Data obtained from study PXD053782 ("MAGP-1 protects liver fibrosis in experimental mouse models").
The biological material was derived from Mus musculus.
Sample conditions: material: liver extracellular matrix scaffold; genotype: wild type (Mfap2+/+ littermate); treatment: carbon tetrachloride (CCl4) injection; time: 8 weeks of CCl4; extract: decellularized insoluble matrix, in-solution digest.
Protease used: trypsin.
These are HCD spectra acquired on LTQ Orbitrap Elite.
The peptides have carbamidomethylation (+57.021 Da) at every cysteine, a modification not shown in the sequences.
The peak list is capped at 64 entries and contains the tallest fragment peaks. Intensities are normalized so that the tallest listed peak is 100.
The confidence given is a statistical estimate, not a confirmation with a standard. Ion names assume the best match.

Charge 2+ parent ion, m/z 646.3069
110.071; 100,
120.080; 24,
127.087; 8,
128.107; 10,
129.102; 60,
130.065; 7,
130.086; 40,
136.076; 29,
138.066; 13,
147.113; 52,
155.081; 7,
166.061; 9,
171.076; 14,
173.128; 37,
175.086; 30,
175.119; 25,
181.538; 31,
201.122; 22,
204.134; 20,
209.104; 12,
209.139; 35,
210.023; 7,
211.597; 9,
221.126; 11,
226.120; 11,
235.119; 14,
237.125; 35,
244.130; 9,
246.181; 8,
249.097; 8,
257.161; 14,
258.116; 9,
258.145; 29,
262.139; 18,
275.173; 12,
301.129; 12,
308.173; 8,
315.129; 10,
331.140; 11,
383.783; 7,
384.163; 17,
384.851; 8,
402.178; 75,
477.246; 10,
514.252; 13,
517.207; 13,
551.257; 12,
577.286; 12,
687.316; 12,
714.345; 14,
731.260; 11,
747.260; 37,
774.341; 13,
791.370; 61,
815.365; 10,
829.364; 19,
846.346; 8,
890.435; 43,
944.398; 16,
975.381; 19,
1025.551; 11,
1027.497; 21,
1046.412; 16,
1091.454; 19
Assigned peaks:
147.113,y1 +K
275.173,y2 +Q
477.246,y3 +W(ox)
791.370,y6 +GEQ
890.435,y7 +V
1027.497,y8 +H
514.252,y8++
402.178,b3 +TYH
687.316,b6 +VGE
815.365,b7 +Q
129.102,y1-H2O
130.086,y1-NH3
257.161,y2-H2O
258.145,y2-NH3
774.341,y6-NH3
384.163,b3-H2O
237.125,a2
301.129,internal YH
315.129,internal GEQ
331.140,internal QW(ox)
517.207,internal GEQW(ox)
110.071,immonium H
136.076,immonium Y
Top hit: TYHVGEQW(ox)QK (90%)
Mods: oxidation on W8
Elemental formula: C58H82N16O18
Calculated mass: 1290.5993 Da
Error: -0.0 ppm
Intensity explained: 53%
Bond coverage: 7 of 9
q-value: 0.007
Source protein: Fibronectin (Fn1, P11276)
Location: 2391-2400
Precursor neutral mass: 1290.599 Da
Order not fixed by the main ion series: T1-Y2, G5-E6